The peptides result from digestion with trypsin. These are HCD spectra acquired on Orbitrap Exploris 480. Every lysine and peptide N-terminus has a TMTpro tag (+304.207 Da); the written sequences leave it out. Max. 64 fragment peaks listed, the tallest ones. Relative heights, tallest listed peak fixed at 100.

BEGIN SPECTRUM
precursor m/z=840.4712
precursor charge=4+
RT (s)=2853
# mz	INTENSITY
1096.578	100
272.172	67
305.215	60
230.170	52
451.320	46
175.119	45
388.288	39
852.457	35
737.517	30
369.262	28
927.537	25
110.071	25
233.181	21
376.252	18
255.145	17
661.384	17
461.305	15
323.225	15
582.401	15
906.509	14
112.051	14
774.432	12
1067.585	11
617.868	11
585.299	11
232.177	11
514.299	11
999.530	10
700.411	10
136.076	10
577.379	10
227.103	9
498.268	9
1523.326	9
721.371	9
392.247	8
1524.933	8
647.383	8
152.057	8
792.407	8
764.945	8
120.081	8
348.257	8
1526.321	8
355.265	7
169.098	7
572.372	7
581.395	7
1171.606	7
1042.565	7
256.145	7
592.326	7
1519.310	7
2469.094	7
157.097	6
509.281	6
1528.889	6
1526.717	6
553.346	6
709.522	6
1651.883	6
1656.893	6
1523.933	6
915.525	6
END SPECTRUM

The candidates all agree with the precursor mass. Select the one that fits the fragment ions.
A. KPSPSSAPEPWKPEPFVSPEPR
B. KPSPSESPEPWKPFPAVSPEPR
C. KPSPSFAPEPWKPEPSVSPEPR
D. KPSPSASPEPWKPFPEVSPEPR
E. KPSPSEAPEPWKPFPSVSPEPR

(B)
Compare the matched b and y ions: 8 for A, 17 for B, 8 for C, 8 for D and 9 for E.

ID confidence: near certain, 99%
Identified fragments: 175.119 -> y1, 272.172 -> y2, 498.268 -> y4, 585.299 -> y5, 852.457 -> y8, 999.530 -> y9, 1096.578 -> y10, 1528.889 -> y11, 764.945 -> y11++, 906.509 -> y13++, 737.517 -> b1, 369.262 -> b1++, 461.305 -> b3++, 553.346 -> b5++, 617.868 -> b6++, 661.384 -> b7++, 774.432 -> b9++, 255.145 -> y2-NH3, 709.522 -> a1, 169.098 -> internal PA, 227.103 -> internal PE, 120.081 -> immonium F, 305.215 -> tag ion